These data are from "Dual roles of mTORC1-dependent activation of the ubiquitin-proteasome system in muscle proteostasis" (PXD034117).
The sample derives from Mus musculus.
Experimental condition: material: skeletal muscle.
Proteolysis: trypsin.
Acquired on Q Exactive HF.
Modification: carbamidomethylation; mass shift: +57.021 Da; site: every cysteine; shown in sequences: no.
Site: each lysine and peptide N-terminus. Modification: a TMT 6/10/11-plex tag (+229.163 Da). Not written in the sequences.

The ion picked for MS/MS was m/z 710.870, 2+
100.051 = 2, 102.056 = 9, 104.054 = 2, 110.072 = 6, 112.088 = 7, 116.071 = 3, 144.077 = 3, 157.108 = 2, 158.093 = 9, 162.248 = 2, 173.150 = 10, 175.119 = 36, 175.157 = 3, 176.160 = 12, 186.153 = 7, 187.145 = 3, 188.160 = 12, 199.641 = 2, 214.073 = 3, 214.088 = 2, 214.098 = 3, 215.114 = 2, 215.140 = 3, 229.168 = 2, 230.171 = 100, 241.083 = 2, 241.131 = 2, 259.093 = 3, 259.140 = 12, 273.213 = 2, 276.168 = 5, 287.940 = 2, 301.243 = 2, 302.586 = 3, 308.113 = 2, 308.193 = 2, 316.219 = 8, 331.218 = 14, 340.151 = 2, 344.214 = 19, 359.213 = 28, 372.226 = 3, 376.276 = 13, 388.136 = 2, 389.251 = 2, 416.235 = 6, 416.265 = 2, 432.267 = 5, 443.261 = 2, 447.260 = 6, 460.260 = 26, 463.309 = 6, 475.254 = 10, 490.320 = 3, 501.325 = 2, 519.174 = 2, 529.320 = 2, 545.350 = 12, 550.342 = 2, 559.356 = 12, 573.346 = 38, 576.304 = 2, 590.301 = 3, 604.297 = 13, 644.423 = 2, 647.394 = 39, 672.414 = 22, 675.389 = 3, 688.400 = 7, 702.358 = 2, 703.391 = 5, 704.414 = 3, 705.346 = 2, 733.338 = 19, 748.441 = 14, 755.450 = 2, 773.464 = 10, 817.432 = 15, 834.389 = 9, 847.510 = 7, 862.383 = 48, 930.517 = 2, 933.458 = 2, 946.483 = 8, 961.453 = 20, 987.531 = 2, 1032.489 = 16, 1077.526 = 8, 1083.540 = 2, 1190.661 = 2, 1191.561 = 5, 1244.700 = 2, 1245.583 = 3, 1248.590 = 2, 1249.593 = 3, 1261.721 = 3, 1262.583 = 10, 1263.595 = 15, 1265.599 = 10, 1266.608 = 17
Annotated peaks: 175.119 [y1 +R] | 276.168 [y2 +T] | 389.251 [y3 +I] | 559.356 [y5 +VA] | 688.400 [y6 +E] | 946.483 [y8 +EE] | 1077.526 [y9 +M] | 344.214 [b1 +N] | 475.254 [b2 +M] | 604.297 [b3 +E] | 733.338 [b4 +E] | 862.383 [b5 +E] | 961.453 [b6 +V] | 1032.489 [b7 +A] | 157.108 [y1-18] | 158.093 [y1-17] | 259.140 [y2-17] | 372.226 [y3-17] | 443.261 [y4-17] | 316.219 [a1] | 447.260 [a2] | 576.304 [a3] | 705.346 [a4] | 834.389 [a5] | 933.458 [a6] | 702.358 [p-17^2+] | 388.136 [EEE internal] | 519.174 [MEEE internal] | 102.056 [Imm-E] | 104.054 [Imm-M] | 112.088 [Imm-R-17] | 230.171 [whole tag]
Putative IDs:
* NMEEEVAITR - almost certain
Modifications: only the fixed ones | Intensity explained: 47% | Protein: 2-oxoglutarate dehydrogenase complex component E1 (Ogdh, Q60597) | Residues: 920-929 | Organism: Mus musculus | Precursor neutral mass: 1419.725 Da | Stretches of unproven order: none
Apparently also in the isolation window: ETLVTPSSK (2+), giving 376.276 [y1] | 460.260 [b2] | 463.309 [y2] | 550.342 [y3] | 573.346 [b3] | 647.394 [y4] | 672.414 [b4] | 748.441 [y5] | 773.464 [b5] | 847.510 [y6]